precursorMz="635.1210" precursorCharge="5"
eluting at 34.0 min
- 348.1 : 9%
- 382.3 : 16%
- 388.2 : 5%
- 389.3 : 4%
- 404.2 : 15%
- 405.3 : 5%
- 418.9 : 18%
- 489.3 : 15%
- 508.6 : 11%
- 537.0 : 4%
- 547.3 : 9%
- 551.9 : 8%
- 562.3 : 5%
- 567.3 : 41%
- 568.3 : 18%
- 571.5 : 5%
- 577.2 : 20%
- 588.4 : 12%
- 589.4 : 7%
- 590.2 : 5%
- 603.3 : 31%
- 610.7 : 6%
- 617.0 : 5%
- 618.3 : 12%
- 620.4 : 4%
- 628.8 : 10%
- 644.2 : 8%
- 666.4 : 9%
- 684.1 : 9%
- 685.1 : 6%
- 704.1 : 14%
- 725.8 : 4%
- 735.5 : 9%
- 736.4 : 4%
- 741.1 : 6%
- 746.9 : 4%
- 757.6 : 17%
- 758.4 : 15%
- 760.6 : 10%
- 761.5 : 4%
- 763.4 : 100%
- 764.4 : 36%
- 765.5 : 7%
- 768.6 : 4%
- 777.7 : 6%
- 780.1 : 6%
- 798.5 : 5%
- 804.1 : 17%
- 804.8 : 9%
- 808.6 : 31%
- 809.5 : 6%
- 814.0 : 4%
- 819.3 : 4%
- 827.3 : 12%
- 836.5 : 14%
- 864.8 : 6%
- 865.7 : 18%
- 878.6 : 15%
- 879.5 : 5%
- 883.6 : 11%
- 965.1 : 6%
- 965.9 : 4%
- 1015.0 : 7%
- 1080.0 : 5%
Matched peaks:
404.2	y4
567.3	y5 +Y
666.4	y6 +V
763.4	y7 +P
382.3	y7++
878.6	y8 +D
508.6	y9++ +H
704.1	y12++ +YVE
760.6	y13++ +I
348.1	b3 +[Gln->pyro-Glu]-QVH
547.3	b5 +AQ
827.3	b15++
883.6	b16++ +I
965.1	b17++ +Y
618.3	a6
405.3	y4 iso1
568.3	y5 iso1
764.4	y7 iso1
879.5	y8 iso1
Best hit: [Gln->pyro-Glu]-QVHAQVSSHQRPNTVIYVEHDPVYTAGR [99%]
Modifications: cyclisation to pyroglutamate on the N-terminus
Formula: C139H211N43O43
Error: +1.3 ppm
Explained intensity: 47%
Bond coverage: 11 of 27
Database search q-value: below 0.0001
Neutral mass: 3170.569 Da

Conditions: The biological material was derived from Cutibacterium granulosum DSM 20700. Proteolysis was carried out with trypsin. Tandem mass spectra were obtained on Orbitrap Fusion Lumos by means of CID fragmentation. Fragments were measured at unit resolution, so match them within 0.5 m/z.